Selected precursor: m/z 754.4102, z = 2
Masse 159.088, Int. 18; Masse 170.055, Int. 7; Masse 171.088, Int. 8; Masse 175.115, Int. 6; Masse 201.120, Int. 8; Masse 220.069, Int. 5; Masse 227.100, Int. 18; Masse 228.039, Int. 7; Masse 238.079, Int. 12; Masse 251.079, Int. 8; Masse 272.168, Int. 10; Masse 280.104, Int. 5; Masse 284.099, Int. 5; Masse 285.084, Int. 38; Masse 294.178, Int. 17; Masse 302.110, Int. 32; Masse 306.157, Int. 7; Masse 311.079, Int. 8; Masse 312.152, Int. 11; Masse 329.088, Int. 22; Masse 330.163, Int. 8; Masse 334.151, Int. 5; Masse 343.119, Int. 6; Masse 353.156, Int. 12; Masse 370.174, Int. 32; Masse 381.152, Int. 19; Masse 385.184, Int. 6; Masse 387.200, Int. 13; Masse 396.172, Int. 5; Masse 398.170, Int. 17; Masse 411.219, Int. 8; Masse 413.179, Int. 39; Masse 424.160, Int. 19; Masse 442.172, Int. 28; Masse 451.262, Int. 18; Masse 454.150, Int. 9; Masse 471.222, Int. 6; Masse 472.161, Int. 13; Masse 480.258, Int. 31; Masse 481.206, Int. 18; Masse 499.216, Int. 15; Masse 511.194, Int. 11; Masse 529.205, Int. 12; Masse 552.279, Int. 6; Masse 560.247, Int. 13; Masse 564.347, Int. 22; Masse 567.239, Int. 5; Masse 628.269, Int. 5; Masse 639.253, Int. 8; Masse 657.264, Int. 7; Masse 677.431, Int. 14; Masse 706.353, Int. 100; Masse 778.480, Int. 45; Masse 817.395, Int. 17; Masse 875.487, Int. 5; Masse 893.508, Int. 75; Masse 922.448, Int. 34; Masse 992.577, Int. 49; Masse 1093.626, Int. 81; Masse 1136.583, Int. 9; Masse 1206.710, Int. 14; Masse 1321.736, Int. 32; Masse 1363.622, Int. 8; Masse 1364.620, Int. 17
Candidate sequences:
* WN(+0.98)LTVDTLLYLR 0.99
Calculated monoisotopic mass: 1506.8082 Da; Error: -1.6 ppm; Share of listed intensity explained: 42%; Backbone bonds with an ion: 9 of 11; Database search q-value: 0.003; Protein match: Major capsid protein (gp32, A9J7B7)
Marked peaks:
| m/z | ion |
|---|---|
| 284.099 | b2-H2O |
| 285.084 | b2-NH3 |
| 302.110 | b2 |
| 312.152 | internal N(+0.98)LT-H2O |
| 330.163 | internal N(+0.98)LT |
| 387.200 | a3 |
| 398.170 | b3-NH3 |
| 451.262 | y3 |
| 499.216 | b4-NH3 |
| 564.347 | y4 |
| 677.431 | y5 |
| 778.480 | y6 |
| 875.487 | y7-H2O |
| 893.508 | y7 |
| 992.577 | y8 |
| 1093.626 | y9 |
| 1206.710 | y10 |
| 1321.736 | y11 |

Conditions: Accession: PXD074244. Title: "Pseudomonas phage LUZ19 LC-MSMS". The sample was prepared from Pseudomonas phage LUZ19. Proteomic characterisation of purified virions of the lytic Pseudomonas aeruginosa phage LUZ19, done alongside cryo-electron microscopy of the virion structure and cryo-electron tomography of its attachment to host cells. A single sample was analysed to identify the virion proteins. SDT buffer lysis (SDS, DTT, 95°C), FASP trypsin digestion; nanoLC on Acclaim PepMap C18 (100 min gradient) with Impact II QTOF, CaptiveSpray nanoBooster, data-dependent CID MS/MS. The enzyme used for digestion was trypsin. Analysis was carried out on impact II.